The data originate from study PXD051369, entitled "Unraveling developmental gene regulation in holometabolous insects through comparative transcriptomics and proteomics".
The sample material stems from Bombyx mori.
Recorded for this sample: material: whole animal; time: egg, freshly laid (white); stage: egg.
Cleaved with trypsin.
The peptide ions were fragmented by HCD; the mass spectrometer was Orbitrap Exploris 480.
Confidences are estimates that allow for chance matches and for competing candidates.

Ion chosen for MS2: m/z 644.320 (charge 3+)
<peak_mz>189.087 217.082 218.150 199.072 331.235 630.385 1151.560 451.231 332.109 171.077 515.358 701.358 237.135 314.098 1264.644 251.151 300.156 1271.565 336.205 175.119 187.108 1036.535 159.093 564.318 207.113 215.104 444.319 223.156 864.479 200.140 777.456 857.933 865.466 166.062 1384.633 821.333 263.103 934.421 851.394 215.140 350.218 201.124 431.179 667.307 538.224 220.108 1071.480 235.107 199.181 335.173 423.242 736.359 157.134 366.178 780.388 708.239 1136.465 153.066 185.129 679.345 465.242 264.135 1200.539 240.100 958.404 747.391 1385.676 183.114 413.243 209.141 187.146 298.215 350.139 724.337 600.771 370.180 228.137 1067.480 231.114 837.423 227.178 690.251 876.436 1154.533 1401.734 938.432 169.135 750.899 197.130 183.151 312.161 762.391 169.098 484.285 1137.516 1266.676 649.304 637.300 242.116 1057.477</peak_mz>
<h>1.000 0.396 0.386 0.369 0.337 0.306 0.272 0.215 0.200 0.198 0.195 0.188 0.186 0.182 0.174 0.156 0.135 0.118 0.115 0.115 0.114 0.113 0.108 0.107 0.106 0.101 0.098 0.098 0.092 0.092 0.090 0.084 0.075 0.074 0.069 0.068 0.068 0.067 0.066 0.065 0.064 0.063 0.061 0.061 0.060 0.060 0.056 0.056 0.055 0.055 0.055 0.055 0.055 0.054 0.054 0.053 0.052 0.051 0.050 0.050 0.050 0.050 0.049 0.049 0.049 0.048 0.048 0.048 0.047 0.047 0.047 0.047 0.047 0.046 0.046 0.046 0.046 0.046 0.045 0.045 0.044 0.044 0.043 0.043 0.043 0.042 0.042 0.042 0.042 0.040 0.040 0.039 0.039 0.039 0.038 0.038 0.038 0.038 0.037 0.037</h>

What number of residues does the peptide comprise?
Its length is 18 residues.

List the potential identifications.
DTDVVHLN[+0.9840]GDSFDAILAK, probability 99%

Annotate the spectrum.
a2 at 189.09, b2 at 217.08, y2 at 218.15, b2-H2O at 199.07, y3 at 331.24, y6 at 630.39, y11 at 1151.56, int(DVVH) at 451.23, b3 at 332.11, y5 at 515.36, y13²⁺ at 701.36, int(VH) at 237.14, b3-H2O at 314.10, y12 at 1264.64, int(HL) at 251.15, int(DAI) at 300.16, int(VVH) at 336.21, int(DV-CO) at 187.11, y10 at 1036.54, int(SF-CO) at 207.11, int(DV) at 215.10, y4 at 444.32, int(HL-CO) at 223.16, y8 at 864.48, y2-H2O at 200.14, y7 at 777.46, y16²⁺ at 857.93, int(FD) at 263.10, b9-H2O at 934.42, int(VHL) at 350.22, y2-NH3 at 201.12, b4 at 431.18, b6 at 667.31, int(SF) at 235.11, int(IL-CO) at 199.18, int(AI-CO) at 157.13, int(HLN[+0.9840]) at 366.18, b7 at 780.39, int(AI) at 185.13, int(DAIL) at 413.24, int(VH-CO) at 209.14, int(AIL) at 298.22, b10 at 1067.48, int(IL) at 227.18, y14²⁺ at 750.90, b6-H2O at 649.30